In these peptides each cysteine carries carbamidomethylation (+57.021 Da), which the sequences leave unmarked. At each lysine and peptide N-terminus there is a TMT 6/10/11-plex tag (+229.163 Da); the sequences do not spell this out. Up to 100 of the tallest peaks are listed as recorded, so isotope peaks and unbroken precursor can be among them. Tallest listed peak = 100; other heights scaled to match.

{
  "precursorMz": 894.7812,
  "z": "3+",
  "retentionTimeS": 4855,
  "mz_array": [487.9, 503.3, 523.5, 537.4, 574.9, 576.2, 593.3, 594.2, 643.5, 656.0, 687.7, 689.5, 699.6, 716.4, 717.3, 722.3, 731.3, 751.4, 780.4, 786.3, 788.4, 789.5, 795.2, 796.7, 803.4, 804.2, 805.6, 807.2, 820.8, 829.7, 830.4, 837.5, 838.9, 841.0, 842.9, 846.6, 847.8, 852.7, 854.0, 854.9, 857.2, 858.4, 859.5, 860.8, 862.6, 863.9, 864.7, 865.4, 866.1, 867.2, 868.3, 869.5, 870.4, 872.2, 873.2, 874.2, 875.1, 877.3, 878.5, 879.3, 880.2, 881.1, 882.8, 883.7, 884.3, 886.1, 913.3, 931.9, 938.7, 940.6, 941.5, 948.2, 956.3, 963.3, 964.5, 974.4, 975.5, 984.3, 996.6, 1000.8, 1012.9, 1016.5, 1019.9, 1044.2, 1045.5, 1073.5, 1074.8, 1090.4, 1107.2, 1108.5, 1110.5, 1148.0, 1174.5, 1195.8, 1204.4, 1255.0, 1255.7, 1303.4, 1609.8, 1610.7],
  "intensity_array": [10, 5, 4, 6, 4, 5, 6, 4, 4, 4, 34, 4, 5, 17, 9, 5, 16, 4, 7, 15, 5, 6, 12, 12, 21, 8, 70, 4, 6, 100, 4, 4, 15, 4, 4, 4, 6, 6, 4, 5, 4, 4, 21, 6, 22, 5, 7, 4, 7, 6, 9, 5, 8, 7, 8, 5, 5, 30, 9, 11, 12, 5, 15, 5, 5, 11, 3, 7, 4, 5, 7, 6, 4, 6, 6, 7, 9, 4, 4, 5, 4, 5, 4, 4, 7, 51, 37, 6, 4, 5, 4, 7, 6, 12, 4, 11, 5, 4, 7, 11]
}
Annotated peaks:
805.6  y14++
1073.5  b9
803.4  y7 or b5
716.4  y6
786.3  y7-NH3
796.7  y14-H2O++ or y14-NH3++
1255.0  b22++
487.9  b8++
717.3  y6 13C
975.5  b17-H2O++ or b17-NH3++
974.4  b8
1609.8  y14
593.3  b3
963.3  y8
854.9  y15++
First choice: LSYPLGGGVPFEEGSCSPETLTR (90%)
PTMs: only the fixed ones
Elemental formula: C115[13C]4H185N28[15N]O39S
Calculated mass: 2681.3210 Da
Precursor mass error: +0.3 ppm
Backbone bonds with an ion: 6 of 22
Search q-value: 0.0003
Source protein: WD repeat-containing protein 81 (Wdr81, Q5ND34)
Residues: 113-135
Taxon: Mus musculus

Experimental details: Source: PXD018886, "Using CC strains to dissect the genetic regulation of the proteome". organism=Mus musculus. Liver proteomes from male and female mice of 58 Collaborative Cross inbred strains were profiled to study genetic and sex regulation of protein abundance and map protein QTLs. Samples were multiplexed in twelve TMT11plex sets with a pooled reference channel, each fractionated before LC-MS/MS. The sample: material: liver; strain: Collaborative Cross inbred strains (mixed); mixed: 10 Collaborative Cross mice of both sexes plus pooled reference channel. The proteins underwent trypsin digestion. Instrument used: Orbitrap Fusion Lumos. Fragmentation used: CID. Fragment m/z values are accurate only to about 0.5.